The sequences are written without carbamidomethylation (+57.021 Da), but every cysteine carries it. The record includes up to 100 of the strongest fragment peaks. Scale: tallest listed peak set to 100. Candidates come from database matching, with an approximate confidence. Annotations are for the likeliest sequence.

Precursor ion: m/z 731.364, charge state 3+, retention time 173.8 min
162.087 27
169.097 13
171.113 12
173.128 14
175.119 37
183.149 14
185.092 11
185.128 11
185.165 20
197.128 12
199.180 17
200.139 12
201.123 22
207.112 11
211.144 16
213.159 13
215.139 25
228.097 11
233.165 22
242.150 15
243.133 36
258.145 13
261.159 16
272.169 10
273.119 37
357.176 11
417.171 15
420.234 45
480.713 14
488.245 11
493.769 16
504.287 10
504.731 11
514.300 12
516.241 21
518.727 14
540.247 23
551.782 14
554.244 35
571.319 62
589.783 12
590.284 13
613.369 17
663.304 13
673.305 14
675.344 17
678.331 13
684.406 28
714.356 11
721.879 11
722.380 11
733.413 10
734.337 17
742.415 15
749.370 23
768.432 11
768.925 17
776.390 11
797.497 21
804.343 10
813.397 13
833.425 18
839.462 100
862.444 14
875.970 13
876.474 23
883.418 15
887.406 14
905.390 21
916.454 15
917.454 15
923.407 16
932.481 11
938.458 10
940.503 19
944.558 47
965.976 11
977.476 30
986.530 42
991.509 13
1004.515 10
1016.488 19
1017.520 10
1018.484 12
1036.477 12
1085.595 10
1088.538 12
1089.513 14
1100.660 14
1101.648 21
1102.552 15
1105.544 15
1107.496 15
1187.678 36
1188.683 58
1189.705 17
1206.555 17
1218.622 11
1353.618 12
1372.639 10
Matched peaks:
* 175.119 = y1
* 272.169 = y2
* 613.369 = y5
* 742.415 = y6
* 839.462 = y7
* 420.234 = y7(2+)
* 986.530 = y8
* 493.769 = y8(2+)
* 1085.595 = y9
* 169.097 = b2
* 480.713 = b9(2+)
* 1107.496 = b10
* 554.244 = b10(2+)
* 1206.555 = b11
* 1353.618 = b12
First choice: APADQPHENFVFPEEVLPR
How sure: 98%
Share of listed intensity explained: 21%; Neutral mass: 2191.070 Da

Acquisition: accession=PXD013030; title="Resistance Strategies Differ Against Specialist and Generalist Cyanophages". Sample conditions: organism: Synechococcus; treatment: cyanophage infection. Enzymatic digestion was performed using trypsin. Spectra were recorded on Q Exactive using HCD fragmentation.